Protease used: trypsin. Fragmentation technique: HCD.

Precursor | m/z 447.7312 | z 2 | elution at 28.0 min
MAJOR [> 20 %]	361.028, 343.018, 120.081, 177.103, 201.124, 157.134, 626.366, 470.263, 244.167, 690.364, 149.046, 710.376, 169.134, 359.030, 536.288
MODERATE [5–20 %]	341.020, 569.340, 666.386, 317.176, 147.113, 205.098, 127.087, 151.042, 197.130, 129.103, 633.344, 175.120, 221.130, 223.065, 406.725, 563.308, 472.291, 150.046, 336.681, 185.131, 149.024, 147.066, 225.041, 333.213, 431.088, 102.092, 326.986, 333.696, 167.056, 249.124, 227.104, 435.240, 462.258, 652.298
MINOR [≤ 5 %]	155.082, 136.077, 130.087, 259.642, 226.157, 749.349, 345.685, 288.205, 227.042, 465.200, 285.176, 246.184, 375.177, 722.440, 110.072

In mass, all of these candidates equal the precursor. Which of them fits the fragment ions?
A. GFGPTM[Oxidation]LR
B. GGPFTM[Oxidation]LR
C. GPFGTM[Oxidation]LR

Best fit: A
Matched b and y ions by option: 9 for A, 4 for B and 5 for C.

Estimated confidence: confident, 99%
Peak assignments:
- 175.120: y1
- 288.205: y2
- 435.240: y3
- 536.288: y4
- 633.344: y5
- 317.176: y5++
- 690.364: y6
- 345.685: y6++
- 205.098: b2
- 472.291: y4-CH4SO
- 259.642: y4-H2O++
- 569.340: y5-CH4SO
- 285.176: y5-CH4SO++
- 626.366: y6-CH4SO
- 336.681: y6-H2O++
- 177.103: a2
- 120.081: F immonium